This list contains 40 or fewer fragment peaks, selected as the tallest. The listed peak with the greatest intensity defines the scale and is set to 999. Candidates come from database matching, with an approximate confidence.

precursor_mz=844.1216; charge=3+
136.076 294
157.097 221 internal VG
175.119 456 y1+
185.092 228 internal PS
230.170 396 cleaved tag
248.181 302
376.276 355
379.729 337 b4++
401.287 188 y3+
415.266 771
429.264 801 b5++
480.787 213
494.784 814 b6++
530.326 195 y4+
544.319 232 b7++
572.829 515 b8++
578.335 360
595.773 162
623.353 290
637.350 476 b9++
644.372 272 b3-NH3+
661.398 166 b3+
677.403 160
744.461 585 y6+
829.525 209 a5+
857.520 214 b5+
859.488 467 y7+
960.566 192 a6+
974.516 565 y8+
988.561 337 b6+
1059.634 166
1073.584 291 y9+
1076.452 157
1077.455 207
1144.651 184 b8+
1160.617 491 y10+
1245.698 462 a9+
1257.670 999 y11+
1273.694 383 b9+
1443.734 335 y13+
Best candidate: [TMT6plex]-RFQPVMVGEPSVDDTIEILR
ID confidence: 0.99
PTMs: a TMT 6/10/11-plex tag on the N-terminus
Elemental formula: C109[13C]4H185N28[15N]O34S
Intensity explained: 76%
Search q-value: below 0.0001
Measured neutral mass: 2529.343 Da
Order taken from the database: R1-Q3, T15-I16

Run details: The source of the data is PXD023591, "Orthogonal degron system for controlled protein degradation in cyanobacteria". Taxonomy: Synechococcus elongatus PCC 7942 = FACHB-805. Conditions of this sample: strain: PCC 7942; method: TMT labelling, nanoLC-MS/MS Q Exactive HF-X, HCD DDA; mixed conditions: uninduced, 2 h induced, 4 h induced degron system (3 replicates each). The proteins were cleaved with trypsin.